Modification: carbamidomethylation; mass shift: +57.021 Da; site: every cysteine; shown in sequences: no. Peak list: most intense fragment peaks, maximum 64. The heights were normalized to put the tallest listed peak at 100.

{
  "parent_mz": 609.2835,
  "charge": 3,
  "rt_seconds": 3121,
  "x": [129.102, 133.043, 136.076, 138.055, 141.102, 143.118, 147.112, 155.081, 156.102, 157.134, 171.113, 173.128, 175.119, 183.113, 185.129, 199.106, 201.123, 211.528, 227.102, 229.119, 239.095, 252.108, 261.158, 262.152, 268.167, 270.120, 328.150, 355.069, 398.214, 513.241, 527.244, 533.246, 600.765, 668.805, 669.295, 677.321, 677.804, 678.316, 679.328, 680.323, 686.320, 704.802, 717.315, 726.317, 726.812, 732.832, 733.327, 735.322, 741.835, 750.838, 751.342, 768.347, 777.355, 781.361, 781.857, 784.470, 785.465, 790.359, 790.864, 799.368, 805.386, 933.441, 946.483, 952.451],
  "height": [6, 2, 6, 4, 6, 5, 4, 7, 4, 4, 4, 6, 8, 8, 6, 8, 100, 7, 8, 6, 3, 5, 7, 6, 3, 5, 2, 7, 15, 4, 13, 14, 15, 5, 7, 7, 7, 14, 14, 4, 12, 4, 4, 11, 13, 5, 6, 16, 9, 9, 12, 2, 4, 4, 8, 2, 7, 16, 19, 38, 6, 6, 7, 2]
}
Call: DLPETLNELHLDHNK, carrying a calcium ion in place of two protons (+37.947 Da) at an undetermined site
Estimated probability: 90%
Runners-up: none close
From protein: Biglycan (BGN, P21810) | Protein positions: 226-240 | Protein's organism: Homo sapiens | Precursor neutral mass: 1824.829 Da
Peak identities:
- 147.112: y1
- 261.158: y2
- 398.214: y3
- 513.241: y4
- 686.320: y11++
- 750.838: y12++
- 799.368: y13++
- 533.246: y13+++
- 229.119: b2
- 600.765: b10++
- 129.102: y1-H2O
- 677.321: y11-H2O++
- 677.804: y11-NH3++
- 741.835: y12-H2O++
- 790.359: y13-H2O++
- 790.864: y13-NH3++
- 201.123: a2
- 199.106: int. PE-CO
- 227.102: int. PE
- 252.108: int. HN
- 328.150: int. PET
- 751.342: y12++ isotope

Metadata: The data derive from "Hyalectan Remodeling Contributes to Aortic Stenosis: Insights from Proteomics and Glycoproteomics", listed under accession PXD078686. The biological source of the sample is Homo sapiens. Sample details: material: aortic valve leaflet; extract: 4 M guanidine hydrochloride extract (core matrisome), deglycosylated. Digested with trypsin. The instrument was Q Exactive HF, and the fragmentation method was HCD.